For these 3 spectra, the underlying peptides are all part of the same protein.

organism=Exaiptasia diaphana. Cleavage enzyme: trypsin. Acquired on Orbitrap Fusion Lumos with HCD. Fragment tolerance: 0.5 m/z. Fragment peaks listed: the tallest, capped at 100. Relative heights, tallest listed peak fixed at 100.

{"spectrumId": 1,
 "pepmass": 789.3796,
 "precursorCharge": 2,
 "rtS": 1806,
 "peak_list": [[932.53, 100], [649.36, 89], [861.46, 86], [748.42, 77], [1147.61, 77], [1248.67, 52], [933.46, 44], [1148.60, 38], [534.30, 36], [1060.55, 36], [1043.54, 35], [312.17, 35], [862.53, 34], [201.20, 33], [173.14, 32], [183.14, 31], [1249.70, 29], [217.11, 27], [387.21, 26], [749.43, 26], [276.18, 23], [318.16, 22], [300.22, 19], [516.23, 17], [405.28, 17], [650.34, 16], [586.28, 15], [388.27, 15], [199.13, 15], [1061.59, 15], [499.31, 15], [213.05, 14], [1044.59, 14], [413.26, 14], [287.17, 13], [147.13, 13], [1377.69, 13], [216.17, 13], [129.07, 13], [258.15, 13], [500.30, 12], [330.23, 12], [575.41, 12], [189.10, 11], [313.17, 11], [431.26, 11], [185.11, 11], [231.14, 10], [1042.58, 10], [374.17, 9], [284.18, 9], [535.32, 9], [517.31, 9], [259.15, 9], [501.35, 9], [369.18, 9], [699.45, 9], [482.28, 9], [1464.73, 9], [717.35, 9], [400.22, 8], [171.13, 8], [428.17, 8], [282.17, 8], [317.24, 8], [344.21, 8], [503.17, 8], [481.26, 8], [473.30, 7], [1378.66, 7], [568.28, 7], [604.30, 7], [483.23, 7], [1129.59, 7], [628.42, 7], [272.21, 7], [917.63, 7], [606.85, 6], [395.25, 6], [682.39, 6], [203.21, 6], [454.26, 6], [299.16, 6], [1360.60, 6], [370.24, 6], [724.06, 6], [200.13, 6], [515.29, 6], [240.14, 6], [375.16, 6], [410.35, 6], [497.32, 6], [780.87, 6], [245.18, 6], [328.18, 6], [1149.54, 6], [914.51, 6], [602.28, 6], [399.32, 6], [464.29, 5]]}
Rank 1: LSETSQALVDEEEK
Estimated confidence: confident, 99%
Alternative assignments: n/a
What each peak is:
* 147.13 = y1 +K
* 276.18 = y2 +E
* 405.28 = y3 +E
* 534.30 = y4 +E
* 649.36 = y5 +D
* 748.42 = y6 +V
* 861.46 = y7 +L
* 932.53 = y8 +A
* 1060.55 = y9 +Q
* 1147.61 = y10 +S
* 1248.67 = y11 +T
* 1377.69 = y12 +E
* 1464.73 = y13 +S
* 201.20 = b2 +LS
* 330.23 = b3 +E
* 431.26 = b4 +T
* 717.35 = b7 +SQA
* 1044.59 = b10 +LVD
* 129.07 = y1-H2O
* 258.15 = y2-H2O
* 387.21 = y3-H2O
* 516.23 = y4-H2O
* 914.51 = y8-H2O
* 1042.58 = y9-H2O
* 1043.54 = y9-NH3
* 1129.59 = y10-H2O
* 1360.60 = y12-NH3
* 183.14 = b2-H2O
* 312.17 = b3-H2O
* 413.26 = b4-H2O
* 628.42 = b6-H2O
* 699.45 = b7-H2O
* 173.14 = a2
* 535.32 = y4 iso1
* 650.34 = y5 iso1
* 749.43 = y6 iso1
* 862.53 = y7 iso1
* 933.46 = y8 iso1
* 1061.59 = y9 iso1
* 1148.60 = y10 iso1
* 1249.70 = y11 iso1
* 1378.66 = y12 iso1

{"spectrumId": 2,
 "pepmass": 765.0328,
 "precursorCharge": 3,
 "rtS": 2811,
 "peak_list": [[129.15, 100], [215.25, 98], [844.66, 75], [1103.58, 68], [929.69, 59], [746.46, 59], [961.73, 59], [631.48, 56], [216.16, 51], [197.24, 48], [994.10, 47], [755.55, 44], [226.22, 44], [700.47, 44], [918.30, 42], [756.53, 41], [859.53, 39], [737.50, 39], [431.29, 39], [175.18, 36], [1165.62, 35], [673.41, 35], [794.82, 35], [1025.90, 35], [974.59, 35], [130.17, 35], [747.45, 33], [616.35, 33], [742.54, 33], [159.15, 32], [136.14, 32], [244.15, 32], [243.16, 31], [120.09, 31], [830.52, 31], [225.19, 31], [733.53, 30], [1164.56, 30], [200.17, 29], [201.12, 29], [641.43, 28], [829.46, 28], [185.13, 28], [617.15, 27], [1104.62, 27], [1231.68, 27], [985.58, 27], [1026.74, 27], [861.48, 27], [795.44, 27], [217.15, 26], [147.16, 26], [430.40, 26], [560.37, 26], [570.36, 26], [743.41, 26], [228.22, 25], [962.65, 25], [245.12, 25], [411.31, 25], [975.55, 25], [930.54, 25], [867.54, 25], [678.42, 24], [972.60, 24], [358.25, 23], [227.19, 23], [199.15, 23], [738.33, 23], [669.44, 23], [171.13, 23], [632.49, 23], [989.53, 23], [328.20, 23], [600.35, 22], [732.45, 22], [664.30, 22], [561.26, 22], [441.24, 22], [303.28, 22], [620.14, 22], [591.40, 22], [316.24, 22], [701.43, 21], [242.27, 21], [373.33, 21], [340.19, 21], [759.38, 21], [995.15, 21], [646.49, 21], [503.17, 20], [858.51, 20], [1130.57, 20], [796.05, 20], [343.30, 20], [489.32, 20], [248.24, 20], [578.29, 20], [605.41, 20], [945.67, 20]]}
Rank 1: ELESM(ox)VDELKEDIDAEKGAR
Estimated confidence: confident, 99%
Alternative assignments: n/a
What each peak is:
* 175.18 = y1 +R
* 303.28 = y3 +GA
* 431.29 = y4 +K
* 560.37 = y5 +E
* 631.48 = y6 +A
* 316.24 = y6++
* 746.46 = y7 +D
* 859.53 = y8 +I
* 430.40 = y8++
* 974.59 = y9 +D
* 1103.58 = y10 +E
* 1231.68 = y11 +K
* 616.35 = y11++
* 737.50 = y13++ +EL
* 794.82 = y14++ +D
* 844.66 = y15++ +V
* 918.30 = y16++ +M(ox)
* 961.73 = y17++ +S
* 1025.90 = y18++ +E
* 243.16 = b2 +EL
* 867.54 = b15++
* 228.22 = y2-H2O
* 225.19 = b2-H2O
* 441.24 = b4-H2O
* 858.51 = b15-H2O++
* 215.25 = a2
* 578.29 = a5
* 759.38 = prec-H2O+++
* 632.49 = y6 iso1
* 747.45 = y7 iso1
* 975.55 = y9 iso1
* 1104.62 = y10 iso1

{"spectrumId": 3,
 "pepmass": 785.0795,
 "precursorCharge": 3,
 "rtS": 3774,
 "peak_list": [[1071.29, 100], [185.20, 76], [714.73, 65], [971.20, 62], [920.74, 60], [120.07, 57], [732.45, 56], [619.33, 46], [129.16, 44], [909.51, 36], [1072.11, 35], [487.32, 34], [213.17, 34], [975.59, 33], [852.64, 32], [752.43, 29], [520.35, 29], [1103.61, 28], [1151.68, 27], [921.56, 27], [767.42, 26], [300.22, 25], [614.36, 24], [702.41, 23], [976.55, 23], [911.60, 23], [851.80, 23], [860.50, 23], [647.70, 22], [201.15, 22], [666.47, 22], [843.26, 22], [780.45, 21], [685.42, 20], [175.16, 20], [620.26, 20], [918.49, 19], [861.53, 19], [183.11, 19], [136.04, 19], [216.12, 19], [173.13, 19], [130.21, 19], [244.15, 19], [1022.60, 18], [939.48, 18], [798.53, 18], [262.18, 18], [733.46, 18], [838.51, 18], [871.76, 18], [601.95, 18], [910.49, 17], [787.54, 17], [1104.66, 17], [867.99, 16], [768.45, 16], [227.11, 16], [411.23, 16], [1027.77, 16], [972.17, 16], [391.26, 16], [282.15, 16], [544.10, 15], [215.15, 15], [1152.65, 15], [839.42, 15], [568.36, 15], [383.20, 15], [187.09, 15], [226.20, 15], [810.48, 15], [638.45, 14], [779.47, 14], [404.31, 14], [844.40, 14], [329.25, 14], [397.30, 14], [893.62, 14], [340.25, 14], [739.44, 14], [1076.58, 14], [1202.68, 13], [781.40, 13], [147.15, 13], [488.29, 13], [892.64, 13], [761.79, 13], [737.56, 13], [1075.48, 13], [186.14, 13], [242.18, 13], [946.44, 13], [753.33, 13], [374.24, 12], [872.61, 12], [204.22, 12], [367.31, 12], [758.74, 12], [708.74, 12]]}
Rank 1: VISLTHELEEVQDKLVESER
Estimated confidence: confident, 99%
Alternative assignments: n/a
What each peak is:
* 175.16 = y1 +R
* 391.26 = y3 +SE
* 520.35 = y4 +E
* 619.33 = y5 +V
* 732.45 = y6 +L
* 860.50 = y7 +K
* 975.59 = y8 +D
* 1103.61 = y9 +Q
* 1202.68 = y10 +V
* 601.95 = y10++
* 666.47 = y11++ +E
* 787.54 = y13++ +LE
* 920.74 = y15++ +HE
* 971.20 = y16++ +T
* 1027.77 = y17++ +L
* 1071.29 = y18++ +S
* 714.73 = y18+++
* 213.17 = b2 +VI
* 300.22 = b3 +S
* 780.45 = b7
* 893.62 = b8 +L
* 1022.60 = b9 +E
* 1151.68 = b10 +E
* 867.99 = b15++
* 374.24 = y3-NH3
* 185.20 = a2
* 752.43 = a7 or y19+++
* 620.26 = y5 iso1
* 733.46 = y6 iso1
* 781.40 = b7 iso1
* 976.55 = y8 iso1
* 1104.66 = y9 iso1
* 1152.65 = b10 iso1

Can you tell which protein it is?
Uncharacterized protein (A0A913XA20).